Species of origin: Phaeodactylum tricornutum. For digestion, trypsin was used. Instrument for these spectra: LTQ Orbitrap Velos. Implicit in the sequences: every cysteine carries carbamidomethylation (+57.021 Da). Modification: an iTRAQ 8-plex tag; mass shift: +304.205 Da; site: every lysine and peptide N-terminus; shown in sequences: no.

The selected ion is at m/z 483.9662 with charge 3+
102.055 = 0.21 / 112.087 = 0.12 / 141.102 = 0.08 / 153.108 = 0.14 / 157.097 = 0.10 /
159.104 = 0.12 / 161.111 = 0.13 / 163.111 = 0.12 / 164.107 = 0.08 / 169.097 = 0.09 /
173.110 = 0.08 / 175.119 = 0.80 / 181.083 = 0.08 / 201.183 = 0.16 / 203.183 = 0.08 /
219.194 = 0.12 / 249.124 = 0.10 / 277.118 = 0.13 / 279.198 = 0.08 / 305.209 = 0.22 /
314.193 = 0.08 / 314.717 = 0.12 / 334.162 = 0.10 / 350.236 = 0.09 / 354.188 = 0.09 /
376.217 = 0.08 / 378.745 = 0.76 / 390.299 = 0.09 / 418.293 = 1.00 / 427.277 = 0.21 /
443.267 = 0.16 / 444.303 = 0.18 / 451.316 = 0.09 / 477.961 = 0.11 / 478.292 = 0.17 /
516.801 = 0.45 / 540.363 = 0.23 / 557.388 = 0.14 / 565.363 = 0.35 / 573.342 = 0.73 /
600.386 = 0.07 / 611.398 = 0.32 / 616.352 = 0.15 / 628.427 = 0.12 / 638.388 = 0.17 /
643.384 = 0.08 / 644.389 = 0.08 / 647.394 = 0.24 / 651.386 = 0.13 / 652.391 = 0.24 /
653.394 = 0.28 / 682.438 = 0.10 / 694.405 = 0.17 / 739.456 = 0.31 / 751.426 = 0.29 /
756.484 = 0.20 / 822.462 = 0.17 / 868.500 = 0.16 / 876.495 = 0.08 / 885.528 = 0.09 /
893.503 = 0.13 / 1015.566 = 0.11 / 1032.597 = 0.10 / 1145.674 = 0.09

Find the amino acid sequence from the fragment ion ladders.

Precursor neutral mass is 1448.877 Da (m/z 483.9662, charge state 3+).

y ladder (C-terminus first), start = water + proton (19.018):
y1 175.119: +156.101 = R
y3 444.303: +269.184 = possibly L/I + R
y4 557.388: +113.085 = L/I
y5 628.427: +71.039 = A
y? 756.484: +128.057 = possibly Q, or A + G
y? 885.528: +129.044 = E
y? 1032.597: +147.069 = F
MH+ minus the last y ion: 417.29 = L/I with the terminal +304.21

In the b series, reading runs from the N-terminus and begins at a proton (1.007):
b1 418.293: +417.286 = L/I with the terminal +304.21
b2 565.363: +147.070 = F
b3 694.405: +129.042 = E
b4 751.426: +57.021 = G
b5 822.462: +71.036 = A
b6 893.503: +71.041 = A

That gives LFEGAAL[269.184 Da]R; these steps do not settle the rest. Each L may be isoleucine.

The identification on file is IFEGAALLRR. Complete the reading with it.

269.184 Da is LR, whose residues add up to 269.185.
Calculated mass 1448.877 Da; observed 1448.877 Da.

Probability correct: 0.99
Fragment ions:
175.119,y1
444.303,y3
557.388,y4
279.198,y4 2+
628.427,y5
314.717,y5 2+
350.236,y6 2+
756.484,y7
378.745,y7 2+
885.528,y8
443.267,y8 2+
1032.597,y9
516.801,y9 2+
418.293,b1
565.363,b2
694.405,b3
751.426,b4
822.462,b5
893.503,b6
638.388,b9 2+
314.193,y2-NH3
427.277,y3-NH3
540.363,y4-NH3
611.398,y5-NH3
682.438,y6-NH3
739.456,y7-NH3
868.500,y8-NH3
1015.566,y9-NH3
390.299,a1
477.961,parent-H2O 3+
478.292,parent-NH3 3+
249.124,internal FE-CO
277.118,internal FE
102.055,imm(E)
112.087,imm(R-NH3)